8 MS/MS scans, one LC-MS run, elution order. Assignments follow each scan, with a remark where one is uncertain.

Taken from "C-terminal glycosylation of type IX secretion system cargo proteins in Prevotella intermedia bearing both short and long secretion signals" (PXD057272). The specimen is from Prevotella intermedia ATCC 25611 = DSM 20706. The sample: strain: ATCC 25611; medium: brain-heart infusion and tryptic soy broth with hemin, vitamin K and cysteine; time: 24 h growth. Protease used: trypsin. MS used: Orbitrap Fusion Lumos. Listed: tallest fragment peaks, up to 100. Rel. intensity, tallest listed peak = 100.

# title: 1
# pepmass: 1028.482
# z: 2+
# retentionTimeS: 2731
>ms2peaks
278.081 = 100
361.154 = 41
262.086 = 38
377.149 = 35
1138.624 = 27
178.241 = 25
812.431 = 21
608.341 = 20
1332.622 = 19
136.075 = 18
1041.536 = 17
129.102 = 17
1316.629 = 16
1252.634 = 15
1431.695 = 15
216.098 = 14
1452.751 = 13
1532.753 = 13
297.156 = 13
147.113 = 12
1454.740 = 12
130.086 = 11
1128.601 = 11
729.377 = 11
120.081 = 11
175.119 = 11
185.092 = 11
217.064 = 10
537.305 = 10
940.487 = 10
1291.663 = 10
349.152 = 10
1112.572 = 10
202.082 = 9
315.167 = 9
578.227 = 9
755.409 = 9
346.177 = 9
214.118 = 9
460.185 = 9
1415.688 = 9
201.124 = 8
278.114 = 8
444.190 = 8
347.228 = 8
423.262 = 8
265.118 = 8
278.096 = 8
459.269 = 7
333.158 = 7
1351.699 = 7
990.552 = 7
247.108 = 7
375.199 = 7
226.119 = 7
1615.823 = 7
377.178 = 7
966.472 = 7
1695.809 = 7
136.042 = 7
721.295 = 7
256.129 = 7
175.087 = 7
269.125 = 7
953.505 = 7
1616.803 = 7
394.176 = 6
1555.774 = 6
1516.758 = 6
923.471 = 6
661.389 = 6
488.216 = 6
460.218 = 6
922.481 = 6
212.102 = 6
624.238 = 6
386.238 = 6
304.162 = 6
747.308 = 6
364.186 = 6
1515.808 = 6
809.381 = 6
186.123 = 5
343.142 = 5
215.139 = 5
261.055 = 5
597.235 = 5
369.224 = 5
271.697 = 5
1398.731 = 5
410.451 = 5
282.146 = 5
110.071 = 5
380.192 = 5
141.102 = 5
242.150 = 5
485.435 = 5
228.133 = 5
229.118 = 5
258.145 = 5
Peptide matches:
- M[Oxidation]NVYTVGM[Dioxidation]ATQGFANYLK (confidence 0.90)
Mods: oxidation on M1 and dioxidation on M8
Elemental formula: C90H138N22O29S2
Share of listed intensity explained: 35%
Bond coverage: 14 of 17
Measured neutral mass: 2054.949 Da
Interpreted peaks: y1 +K at 147.11; y3 +YL at 423.26; y4 +N at 537.31; y5 +A at 608.34; y6 +F at 755.41; y7 +G at 812.43; y8 +Q at 940.49; y9 +T at 1041.54; y10 +A at 1112.57; y12 +GM[Dioxidation] at 1332.62; y13 +V at 1431.70; y14 +T at 1532.75; y15 +Y at 1695.81; b2 +M[Oxidation]N at 262.09; b3 +V at 361.15; y1-H2O at 129.10; y1-NH3 at 130.09; y8-NH3 at 923.47; b3-CH4SO at 297.16; b3-H2O at 343.14; b4-CH4SO at 460.22; a3 at 333.16; int TVG at 258.15; int VYT-H2O at 346.18; int ANY at 349.15; int VYT at 364.19; immonium F at 120.08; immonium Y at 136.08

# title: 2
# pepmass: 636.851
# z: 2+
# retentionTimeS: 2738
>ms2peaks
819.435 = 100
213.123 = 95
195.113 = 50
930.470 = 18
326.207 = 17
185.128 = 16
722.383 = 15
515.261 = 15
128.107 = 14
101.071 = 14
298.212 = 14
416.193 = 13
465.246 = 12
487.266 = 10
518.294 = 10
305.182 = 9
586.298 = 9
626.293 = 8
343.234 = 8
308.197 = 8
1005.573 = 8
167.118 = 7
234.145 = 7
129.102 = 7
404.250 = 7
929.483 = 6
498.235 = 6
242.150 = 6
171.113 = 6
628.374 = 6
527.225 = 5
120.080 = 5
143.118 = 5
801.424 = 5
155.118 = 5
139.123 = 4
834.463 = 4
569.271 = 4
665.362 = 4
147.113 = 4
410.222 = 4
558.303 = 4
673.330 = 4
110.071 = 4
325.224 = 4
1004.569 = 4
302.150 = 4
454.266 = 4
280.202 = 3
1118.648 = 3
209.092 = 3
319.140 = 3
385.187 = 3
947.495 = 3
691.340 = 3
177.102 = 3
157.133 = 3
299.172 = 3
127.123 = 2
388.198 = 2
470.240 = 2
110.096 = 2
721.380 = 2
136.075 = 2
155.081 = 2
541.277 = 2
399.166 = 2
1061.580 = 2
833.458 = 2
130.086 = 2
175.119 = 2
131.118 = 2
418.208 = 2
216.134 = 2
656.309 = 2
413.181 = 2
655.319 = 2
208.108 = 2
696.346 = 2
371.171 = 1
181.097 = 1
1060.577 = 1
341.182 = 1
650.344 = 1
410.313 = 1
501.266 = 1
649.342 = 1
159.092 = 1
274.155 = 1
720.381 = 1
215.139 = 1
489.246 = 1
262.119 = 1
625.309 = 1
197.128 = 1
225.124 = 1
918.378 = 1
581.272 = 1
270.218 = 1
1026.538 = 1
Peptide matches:
- [Acetyl]-LGIQPGFNVASK (confidence 0.85)
Mods: acetylation on the N-terminus
Elemental formula: C58H93N15O17
Share of listed intensity explained: 75%
Bond coverage: 10 of 11
Protein match: Outer membrane protein beta-barrel domain-containing protein (CTM62_11425, A0A2D3L9X3)
Measured neutral mass: 1271.687 Da
Interpreted peaks: y1 +K at 147.11; y2 +S at 234.15; y3 +A at 305.18; y4 +V at 404.25; y5 +N at 518.29; y6 +F at 665.36; y7 +G at 722.38; y8 +P at 819.44; y8++ at 410.22; y9 +Q at 947.50; y10 +I at 1060.58; b2 +[Acetyl]-LG at 213.12; b3 +I at 326.21; b4 +Q at 454.27; y1-H2O at 129.10; y1-NH3 at 130.09; y2-H2O at 216.13; y5-NH3 at 501.27; y8-H2O at 801.42; y9-H2O at 929.48; y9-NH3 at 930.47; y9-H2O++ at 465.25; b2-H2O at 195.11; b3-H2O at 308.20; a1 at 128.11; a2 at 185.13; a3 at 298.21; int GI-CO at 143.12; int PG at 155.08; int GI at 171.11; int IQ at 242.15; int FN at 262.12; int GIQ at 299.17; int PGF at 302.15; int GFN at 319.14; int PGFN at 416.19; int GFNV at 418.21; int PGFNV at 515.26; int PGFNVA at 586.30; immonium Q at 101.07; immonium F at 120.08

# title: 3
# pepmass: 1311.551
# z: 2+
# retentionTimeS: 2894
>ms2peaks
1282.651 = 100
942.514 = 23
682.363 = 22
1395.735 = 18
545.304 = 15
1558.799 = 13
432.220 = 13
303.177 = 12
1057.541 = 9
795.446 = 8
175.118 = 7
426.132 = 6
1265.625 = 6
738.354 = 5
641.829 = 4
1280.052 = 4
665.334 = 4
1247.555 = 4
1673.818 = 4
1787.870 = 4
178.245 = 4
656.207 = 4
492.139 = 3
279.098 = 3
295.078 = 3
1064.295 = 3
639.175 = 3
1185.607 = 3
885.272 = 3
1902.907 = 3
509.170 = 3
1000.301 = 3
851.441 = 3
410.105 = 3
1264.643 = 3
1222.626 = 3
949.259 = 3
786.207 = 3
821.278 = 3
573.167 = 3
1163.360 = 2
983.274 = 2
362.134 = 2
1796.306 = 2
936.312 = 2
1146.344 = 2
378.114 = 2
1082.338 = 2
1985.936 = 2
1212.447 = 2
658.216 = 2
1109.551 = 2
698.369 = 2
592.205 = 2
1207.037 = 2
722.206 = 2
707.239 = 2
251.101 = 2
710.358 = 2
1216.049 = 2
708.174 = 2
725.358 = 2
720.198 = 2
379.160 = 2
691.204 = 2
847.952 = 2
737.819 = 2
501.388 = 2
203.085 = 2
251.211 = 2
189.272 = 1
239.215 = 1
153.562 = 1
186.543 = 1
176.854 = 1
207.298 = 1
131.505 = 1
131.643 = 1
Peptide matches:
- DYM[Oxidation]MM[Dioxidation]DNDYLPQDFLHLEQR (confidence 0.40)
- DYM[Oxidation]M[Dioxidation]MDNDYLPQDFLHLEQR (confidence 0.30)
- DYMM[Dioxidation]M[Oxidation]DNDYLPQDFLHLEQR (confidence 0.20)
The site of the modification is ambiguous.
Measured neutral mass: 2621.087 Da
Interpreted peaks for the leading candidate: y1 +R at 175.12; y2 +Q at 303.18; y3 +E at 432.22; y4 +L at 545.30; y5 +H at 682.36; y6 +L at 795.45; y7 +F at 942.51; y8 +D at 1057.54; y9 +Q at 1185.61; y10 +P at 1282.65; y10++ at 641.83; y11 +L at 1395.74; y11++ at 698.37; y12 +Y at 1558.80; y13 +D at 1673.82; y14 +N at 1787.87; y15 +D at 1902.91; b2 +DY at 279.10; b3 +M[Oxidation] at 426.13; b5 +MM[Dioxidation] at 720.20; b8 +DND at 1064.30; y5-NH3 at 665.33; y10-H2O at 1264.64; y10-NH3 at 1265.63; b3-CH4SO at 362.13; b5-CH4SO at 656.21; b7-CH4SO at 885.27; b8-CH4SO at 1000.30; b9-CH4SO at 1163.36; a2 at 251.10; int MM[Dioxidation] at 295.08; int MM[Dioxidation]D at 410.11; int PQDFLH at 738.35

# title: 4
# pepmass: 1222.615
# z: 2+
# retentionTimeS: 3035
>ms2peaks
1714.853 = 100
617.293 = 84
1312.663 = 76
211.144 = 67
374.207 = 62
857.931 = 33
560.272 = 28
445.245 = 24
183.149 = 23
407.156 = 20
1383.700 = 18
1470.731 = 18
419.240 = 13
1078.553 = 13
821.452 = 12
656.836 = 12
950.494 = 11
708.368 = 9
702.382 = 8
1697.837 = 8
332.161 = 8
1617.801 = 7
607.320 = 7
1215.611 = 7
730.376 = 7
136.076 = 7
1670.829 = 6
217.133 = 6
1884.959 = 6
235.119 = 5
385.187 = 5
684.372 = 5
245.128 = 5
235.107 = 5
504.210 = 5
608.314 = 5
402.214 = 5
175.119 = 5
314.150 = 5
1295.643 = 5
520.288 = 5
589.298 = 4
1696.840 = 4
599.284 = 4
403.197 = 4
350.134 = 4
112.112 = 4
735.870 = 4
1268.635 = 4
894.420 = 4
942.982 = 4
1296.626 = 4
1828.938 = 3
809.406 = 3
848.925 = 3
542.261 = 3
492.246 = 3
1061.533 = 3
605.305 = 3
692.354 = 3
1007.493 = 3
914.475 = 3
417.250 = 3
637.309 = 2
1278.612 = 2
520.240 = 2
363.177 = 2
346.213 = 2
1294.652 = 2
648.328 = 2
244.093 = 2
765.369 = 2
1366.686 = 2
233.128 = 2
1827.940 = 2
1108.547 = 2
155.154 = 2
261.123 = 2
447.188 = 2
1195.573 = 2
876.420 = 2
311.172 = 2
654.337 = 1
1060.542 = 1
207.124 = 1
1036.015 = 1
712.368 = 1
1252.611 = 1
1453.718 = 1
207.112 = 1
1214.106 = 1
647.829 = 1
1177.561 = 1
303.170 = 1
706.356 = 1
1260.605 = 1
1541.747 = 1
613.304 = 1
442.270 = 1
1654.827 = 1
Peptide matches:
- [Delta:H(2)C(2)]-LAYADGLPFSAPHQELTSTPFR (confidence 0.90)
Mods: an acetaldehyde adduct on the N-terminus
Share of listed intensity explained: 92%
Bond coverage: 19 of 21
Measured neutral mass: 2443.215 Da
Interpreted peaks: y1 +R at 175.12; y3 +PF at 419.24; y4 +T at 520.29; y5 +S at 607.32; y6 +T at 708.37; y7 +L at 821.45; y8 +E at 950.49; y9 +Q at 1078.55; y10 +H at 1215.61; y11 +P at 1312.66; y11++ at 656.84; y12 +A at 1383.70; y12++ at 692.35; y13 +S at 1470.73; y13++ at 735.87; y14 +F at 1617.80; y14++ at 809.41; y15 +P at 1714.85; y15++ at 857.93; y16 +L at 1827.94; y16++ at 914.48; y17 +G at 1884.96; y17++ at 942.98; y19++ +AD at 1036.02; b2 +[Delta:H(2)C(2)]-LA at 211.14; b3 +Y at 374.21; b4 +A at 445.25; b5 +D at 560.27; b6 +G at 617.29; b7 +L at 730.38; b10 +PFS at 1061.53; b13 +APH at 1366.69; y3-NH3 at 402.21; y9-H2O at 1060.54; y11-H2O at 1294.65; y11-NH3 at 1295.64; y11-H2O++ at 647.83; y11-NH3++ at 648.33; y13-NH3 at 1453.72; y15-H2O at 1696.84; y15-NH3 at 1697.84; y15-H2O++ at 848.93; y20-H2O++ at 1108.55; b5-H2O at 542.26; b6-H2O at 599.28; b7-H2O at 712.37; a1 at 112.11; a2 at 183.15; a3 at 346.21; a4 at 417.25; a6 at 589.30; a7 at 702.38; prec-NH3++ at 1214.11; int AY-CO at 207.11; int PH-CO at 207.12; int PF-CO at 217.13; int AY at 235.11; int PH at 235.12; int ADG at 244.09; int PF at 245.13; int PFS-H2O at 314.15; int PFS at 332.16; int YAD at 350.13; int PHQ at 363.18; int PFSA at 403.20; int YADG at 407.16; int PHQEL at 605.31; int PFSAPH at 637.31; int PHQELT at 706.36; immonium Y at 136.08; y16 isotope at 1828.94

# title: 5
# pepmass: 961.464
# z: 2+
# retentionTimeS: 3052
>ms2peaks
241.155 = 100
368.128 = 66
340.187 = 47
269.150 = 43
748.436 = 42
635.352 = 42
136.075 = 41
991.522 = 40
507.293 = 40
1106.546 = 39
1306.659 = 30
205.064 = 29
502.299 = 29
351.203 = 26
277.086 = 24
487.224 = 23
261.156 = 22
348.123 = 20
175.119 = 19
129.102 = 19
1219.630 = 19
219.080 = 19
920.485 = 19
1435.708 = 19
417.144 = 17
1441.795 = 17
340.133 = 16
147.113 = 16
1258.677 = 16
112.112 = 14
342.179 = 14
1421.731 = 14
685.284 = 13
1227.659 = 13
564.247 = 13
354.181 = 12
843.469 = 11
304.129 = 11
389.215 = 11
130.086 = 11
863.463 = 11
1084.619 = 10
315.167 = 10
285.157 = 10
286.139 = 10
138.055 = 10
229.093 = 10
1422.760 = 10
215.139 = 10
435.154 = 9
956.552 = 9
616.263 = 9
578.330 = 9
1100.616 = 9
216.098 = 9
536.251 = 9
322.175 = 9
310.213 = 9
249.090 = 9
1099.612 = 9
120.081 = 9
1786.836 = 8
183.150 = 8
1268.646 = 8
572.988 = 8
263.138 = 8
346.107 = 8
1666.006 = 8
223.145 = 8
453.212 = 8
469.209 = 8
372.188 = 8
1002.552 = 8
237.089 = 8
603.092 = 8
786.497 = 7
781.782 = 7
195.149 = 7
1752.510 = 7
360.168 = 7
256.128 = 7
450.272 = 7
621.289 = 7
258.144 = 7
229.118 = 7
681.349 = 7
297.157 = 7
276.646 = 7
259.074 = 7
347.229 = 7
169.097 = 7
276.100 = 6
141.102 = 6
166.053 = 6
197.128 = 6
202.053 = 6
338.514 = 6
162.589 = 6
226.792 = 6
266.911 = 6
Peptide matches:
- [Delta:H(2)C(2)]-EIAM[Oxidation]ESIDAGDIGAGVGFK (confidence 0.85)
Mods: an acetaldehyde adduct on the N-terminus and oxidation on M4
Share of listed intensity explained: 50%
Bond coverage: 16 of 18
Protein match: Elongation factor G (fusA, A0A0S3UJJ2)
Measured neutral mass: 1920.913 Da
Interpreted peaks: y1 +K at 147.11; y3 +GF at 351.20; y4 +V at 450.27; y5 +G at 507.29; y6 +A at 578.33; y7 +G at 635.35; y8 +I at 748.44; y9 +D at 863.46; y10 +G at 920.49; y11 +A at 991.52; y12 +D at 1106.55; y13 +I at 1219.63; y14 +S at 1306.66; y15 +E at 1435.71; b2 +[Delta:H(2)C(2)]-EI at 269.15; b3 +A at 340.19; b4 +M[Oxidation] at 487.22; b5 +E at 616.26; y1-H2O at 129.10; y1-NH3 at 130.09; b3-H2O at 322.18; b4-H2O at 469.21; b6-H2O at 685.28; a2 at 241.16; int AM[Oxidation] at 219.08; int ID at 229.12; int M[Oxidation]E-CO at 249.09; int M[Oxidation]E-H2O at 259.07; int M[Oxidation]E at 277.09; int GAGV at 285.16; int GDI at 286.14; int AM[Oxidation]E at 348.12; int AM[Oxidation]ES at 435.15; immonium F at 120.08

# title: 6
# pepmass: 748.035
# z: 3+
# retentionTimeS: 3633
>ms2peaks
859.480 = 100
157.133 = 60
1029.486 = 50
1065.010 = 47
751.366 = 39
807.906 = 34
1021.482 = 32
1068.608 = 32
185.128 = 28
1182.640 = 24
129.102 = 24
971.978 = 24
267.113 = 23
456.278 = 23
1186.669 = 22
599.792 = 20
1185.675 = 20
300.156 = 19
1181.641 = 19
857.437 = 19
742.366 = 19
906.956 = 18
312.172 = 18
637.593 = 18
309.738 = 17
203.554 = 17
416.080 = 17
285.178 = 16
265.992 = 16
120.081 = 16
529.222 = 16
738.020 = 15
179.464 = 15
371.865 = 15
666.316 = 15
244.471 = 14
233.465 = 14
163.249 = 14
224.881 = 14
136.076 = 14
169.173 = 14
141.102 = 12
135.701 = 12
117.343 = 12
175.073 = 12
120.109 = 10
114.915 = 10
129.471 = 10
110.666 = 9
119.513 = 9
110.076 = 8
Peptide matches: unknown
Measured neutral mass: 2241.083 Da

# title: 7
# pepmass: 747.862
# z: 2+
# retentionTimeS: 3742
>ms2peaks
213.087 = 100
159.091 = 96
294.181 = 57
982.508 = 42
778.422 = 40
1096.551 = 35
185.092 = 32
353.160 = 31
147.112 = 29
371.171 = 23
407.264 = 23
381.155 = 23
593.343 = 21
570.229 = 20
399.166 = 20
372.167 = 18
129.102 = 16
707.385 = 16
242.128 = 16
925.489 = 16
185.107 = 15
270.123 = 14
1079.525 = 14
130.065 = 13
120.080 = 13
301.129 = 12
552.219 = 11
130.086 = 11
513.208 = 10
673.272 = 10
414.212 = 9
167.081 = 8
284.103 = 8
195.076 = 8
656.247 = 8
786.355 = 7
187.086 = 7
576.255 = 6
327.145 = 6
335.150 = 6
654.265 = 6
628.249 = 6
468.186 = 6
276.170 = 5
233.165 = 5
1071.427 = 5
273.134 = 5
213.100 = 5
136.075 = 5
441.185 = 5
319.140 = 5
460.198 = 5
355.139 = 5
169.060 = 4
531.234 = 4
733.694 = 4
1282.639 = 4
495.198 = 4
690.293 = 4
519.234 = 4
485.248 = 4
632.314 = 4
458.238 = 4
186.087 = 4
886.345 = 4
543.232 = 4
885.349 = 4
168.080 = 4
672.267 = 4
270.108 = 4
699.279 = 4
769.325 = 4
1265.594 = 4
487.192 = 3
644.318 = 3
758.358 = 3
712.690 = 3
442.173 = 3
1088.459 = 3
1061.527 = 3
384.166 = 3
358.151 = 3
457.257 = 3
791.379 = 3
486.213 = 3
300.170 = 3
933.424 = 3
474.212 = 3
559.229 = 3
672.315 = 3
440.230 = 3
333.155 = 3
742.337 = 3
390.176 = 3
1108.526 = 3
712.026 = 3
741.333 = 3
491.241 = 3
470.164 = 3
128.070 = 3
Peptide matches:
- [Delta:H(2)C(2)]-EGWNGFANWLFK (confidence 0.80)
Measured neutral mass: 1493.709 Da
Interpreted peaks: y1 +K at 147.11; y2 +F at 294.18; y3 +L at 407.26; y4 +W at 593.34; y5 +N at 707.39; y6 +A at 778.42; y7 +F at 925.49; y8 +G at 982.51; y9 +N at 1096.55; y10 +W at 1282.64; b2 +[Delta:H(2)C(2)]-EG at 213.09; b3 +W at 399.17; b4 +N at 513.21; b5 +G at 570.23; b9 at 1088.46; y1-H2O at 129.10; y1-NH3 at 130.09; y2-H2O at 276.17; y9-NH3 at 1079.53; b2-H2O at 195.08; b3-H2O at 381.16; b4-H2O at 495.20; b5-H2O at 552.22; b8-NH3 at 885.35; b9-NH3 at 1071.43; a1 at 128.07; a2 at 185.09; a3 at 371.17; int AN at 186.09; int WN-CO at 273.13; int WL at 300.17; int WN at 301.13; int NGF at 319.14; int FAN at 333.16; int GWN at 358.15; int ANW at 372.17; int NGFA at 390.18; int NWL at 414.21; int ANWL at 485.25; int FANW at 519.23; immonium F at 120.08; immonium W at 159.09; b8-NH3 isotope at 886.35

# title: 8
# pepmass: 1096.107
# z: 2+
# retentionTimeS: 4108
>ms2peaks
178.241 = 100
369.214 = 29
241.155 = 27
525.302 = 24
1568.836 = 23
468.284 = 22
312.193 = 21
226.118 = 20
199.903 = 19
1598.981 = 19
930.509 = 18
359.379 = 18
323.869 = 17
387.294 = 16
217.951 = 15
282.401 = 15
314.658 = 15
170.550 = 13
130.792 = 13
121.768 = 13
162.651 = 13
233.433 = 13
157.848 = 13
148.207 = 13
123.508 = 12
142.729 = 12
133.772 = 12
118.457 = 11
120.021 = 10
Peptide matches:
- [Acetyl]-VVAGVGVPQLSAIYDVYSALK (confidence 0.40)
Measured neutral mass: 2190.199 Da
Interpreted peaks: b2 +[Acetyl]-VV at 241.16; b3 +A at 312.19; b4 +G at 369.21; b5 +V at 468.28; b6 +G at 525.30